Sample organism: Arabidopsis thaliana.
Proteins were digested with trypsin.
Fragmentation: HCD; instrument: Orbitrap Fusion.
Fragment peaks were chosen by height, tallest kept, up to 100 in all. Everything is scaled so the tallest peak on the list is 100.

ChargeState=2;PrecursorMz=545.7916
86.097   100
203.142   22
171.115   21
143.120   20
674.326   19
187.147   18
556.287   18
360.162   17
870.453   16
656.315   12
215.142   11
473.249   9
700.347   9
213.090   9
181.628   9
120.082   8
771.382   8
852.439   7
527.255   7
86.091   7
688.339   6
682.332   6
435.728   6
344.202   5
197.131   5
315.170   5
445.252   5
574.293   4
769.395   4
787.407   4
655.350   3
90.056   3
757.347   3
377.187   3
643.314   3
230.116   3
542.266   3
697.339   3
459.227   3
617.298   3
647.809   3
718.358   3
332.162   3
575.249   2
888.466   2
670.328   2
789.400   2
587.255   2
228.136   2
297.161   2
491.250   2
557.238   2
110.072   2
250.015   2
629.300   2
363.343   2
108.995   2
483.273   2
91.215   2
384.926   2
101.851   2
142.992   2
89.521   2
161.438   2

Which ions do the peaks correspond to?
y(1) (90.056), y(2) (203.142), b(2) (171.115), b(3) (228.136), b(4) (315.170), b(6) (527.255), b(7) (674.326), b(8) (787.407), b(9) (888.466), b(4)-H2O (297.161), b(7)-H2O (656.315), b(8)-H2O (769.395), b(9)-H2O (870.453), a(2) (143.120), LT-CO internal (187.147), LT-H2O internal (197.131), PD internal (213.090), LT internal (215.142), PDF internal (360.162), PDFL internal (473.249), PDFLT internal (574.293), L/I immonium (86.097), F immonium (120.082)

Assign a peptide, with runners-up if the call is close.
VAGSPDFLTIA 99%

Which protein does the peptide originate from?
Valine--tRNA ligase, chloroplastic/mitochondrial 2 (EMB2247, F4KE63), residues 270 to 280; number of other genes with the same peptide: 3.